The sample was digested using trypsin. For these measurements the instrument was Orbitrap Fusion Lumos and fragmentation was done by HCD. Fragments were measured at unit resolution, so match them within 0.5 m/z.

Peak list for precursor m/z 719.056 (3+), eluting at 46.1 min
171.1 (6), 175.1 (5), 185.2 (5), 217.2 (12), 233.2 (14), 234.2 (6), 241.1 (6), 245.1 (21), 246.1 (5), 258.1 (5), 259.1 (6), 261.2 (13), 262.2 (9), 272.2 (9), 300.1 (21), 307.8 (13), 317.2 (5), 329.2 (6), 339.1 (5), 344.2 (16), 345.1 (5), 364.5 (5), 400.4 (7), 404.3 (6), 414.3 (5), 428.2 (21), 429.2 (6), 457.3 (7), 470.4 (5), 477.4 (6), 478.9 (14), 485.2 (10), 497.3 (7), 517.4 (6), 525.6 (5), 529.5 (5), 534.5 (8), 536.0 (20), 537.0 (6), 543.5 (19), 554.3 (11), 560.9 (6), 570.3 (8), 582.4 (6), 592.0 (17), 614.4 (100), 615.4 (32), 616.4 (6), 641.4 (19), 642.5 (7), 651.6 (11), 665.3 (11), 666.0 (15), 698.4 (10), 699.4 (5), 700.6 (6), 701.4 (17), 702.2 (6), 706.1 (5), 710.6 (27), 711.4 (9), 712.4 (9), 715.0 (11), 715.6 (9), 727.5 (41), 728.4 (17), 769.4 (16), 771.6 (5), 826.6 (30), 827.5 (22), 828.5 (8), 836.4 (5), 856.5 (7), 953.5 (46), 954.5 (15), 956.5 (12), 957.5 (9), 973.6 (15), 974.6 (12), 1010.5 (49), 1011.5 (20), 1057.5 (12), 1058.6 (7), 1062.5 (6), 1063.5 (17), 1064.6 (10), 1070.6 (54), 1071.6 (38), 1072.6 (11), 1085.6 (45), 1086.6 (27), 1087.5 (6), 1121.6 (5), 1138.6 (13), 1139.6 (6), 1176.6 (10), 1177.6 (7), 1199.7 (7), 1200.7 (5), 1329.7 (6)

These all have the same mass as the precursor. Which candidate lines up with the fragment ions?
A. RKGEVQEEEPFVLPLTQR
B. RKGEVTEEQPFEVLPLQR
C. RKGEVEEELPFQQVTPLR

RKGEVQEEEPFVLPLTQR (A). The b and y ions that match come to 27 for A, 9 for B and 13 for C.

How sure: very strong, 99%
Assigned peaks:
y1	175.1
y5^2+	307.8
y3	404.3
b8^2+	478.9
y4	517.4
y9^2+	536.0
b9^2+	543.5
b5	570.3
b10^2+	592.0
y5	614.4
y5 isotope	615.4
b11^2+ or y11^2+	665.3
b6	698.4
b6 isotope	699.4
b12^2+	715.0
y6	727.5
y6 isotope	728.4
b13^2+	771.6
y7	826.6
b8	956.5
b8 isotope	957.5
y8	973.6
y8 isotope	974.6
y9	1070.6
y9 isotope	1071.6
b9	1085.6
b9 isotope	1086.6
y10	1199.7
y10 isotope	1200.7
b11	1329.7